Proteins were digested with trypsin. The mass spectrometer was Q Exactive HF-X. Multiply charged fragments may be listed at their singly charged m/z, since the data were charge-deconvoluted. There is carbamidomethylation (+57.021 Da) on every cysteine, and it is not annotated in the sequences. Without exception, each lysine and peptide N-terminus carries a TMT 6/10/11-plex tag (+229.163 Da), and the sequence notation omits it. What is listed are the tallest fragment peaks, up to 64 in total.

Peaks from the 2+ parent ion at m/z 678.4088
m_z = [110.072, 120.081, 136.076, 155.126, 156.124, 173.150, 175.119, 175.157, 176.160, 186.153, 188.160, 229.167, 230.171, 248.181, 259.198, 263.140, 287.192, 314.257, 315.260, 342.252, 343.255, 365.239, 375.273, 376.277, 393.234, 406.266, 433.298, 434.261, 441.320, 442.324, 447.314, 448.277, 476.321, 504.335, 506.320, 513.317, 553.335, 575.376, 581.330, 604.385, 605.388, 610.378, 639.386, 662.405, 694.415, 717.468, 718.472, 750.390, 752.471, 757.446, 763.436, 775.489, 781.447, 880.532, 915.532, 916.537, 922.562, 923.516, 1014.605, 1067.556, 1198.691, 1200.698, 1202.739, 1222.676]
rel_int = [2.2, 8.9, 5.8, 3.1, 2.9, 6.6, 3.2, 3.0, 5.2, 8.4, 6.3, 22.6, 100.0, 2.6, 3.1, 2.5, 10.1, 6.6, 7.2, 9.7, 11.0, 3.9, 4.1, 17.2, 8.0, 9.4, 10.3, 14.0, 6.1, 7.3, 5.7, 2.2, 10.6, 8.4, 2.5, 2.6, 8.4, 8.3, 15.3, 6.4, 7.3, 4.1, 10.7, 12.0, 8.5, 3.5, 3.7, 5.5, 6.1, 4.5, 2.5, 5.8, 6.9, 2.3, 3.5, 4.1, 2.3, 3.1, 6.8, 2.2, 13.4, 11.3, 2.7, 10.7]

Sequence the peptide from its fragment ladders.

Precursor m/z 678.4088, charge 2+, neutral mass 1354.803 Da.

The y ladder begins at 19.018 (water plus a proton) and is read from the C-terminus:
y1 376.277: +357.259 = K(+229.16)
y2 433.298: +57.021 = G
y3 504.335: +71.037 = A
y4 575.376: +71.041 = A
y5 662.405: +87.029 = S
y6 775.489: +113.084 = L/I
y7 922.562: +147.073 = F
Mass difference, last y ion to MH+: 433.25 = a gap that fits F + G, after taking off the terminal +229.16 (order open)

b ladder from the N-terminus, baseline proton = 1.007:
b1 287.192: +286.185 = G with the terminal +229.16
b2 434.261: +147.069 = F
b3 581.330: +147.069 = F
b4 694.415: +113.085 = L/I
b5 781.447: +87.032 = S
b7 923.516: +142.069 = a gap consistent with A + A
Step from the final b ion to the whole peptide (MH+ - H2O): 414.28 = a gap that fits G + K(+229.16) (order open)

The peptide GFFLSAAGK is the match, with a theoretical mass of 1354.801 Da. The steps do not tell L from I, so the letters chosen there are not shown by the ladders.

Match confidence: 99%
Annotation: 120.081 [imm F]; 230.171 [intact tag]; 259.198 [a1]; 287.192 [b1]; 376.277 [y1]; 406.266 [a2]; 433.298 [y2]; 434.261 [b2]; 504.335 [y3]; 553.335 [a3]; 575.376 [y4]; 581.330 [b3]; 662.405 [y5]; 694.415 [b4]; 763.436 [b5-H2O]; 775.489 [y6]; 781.447 [b5]; 922.562 [y7]; 923.516 [b7]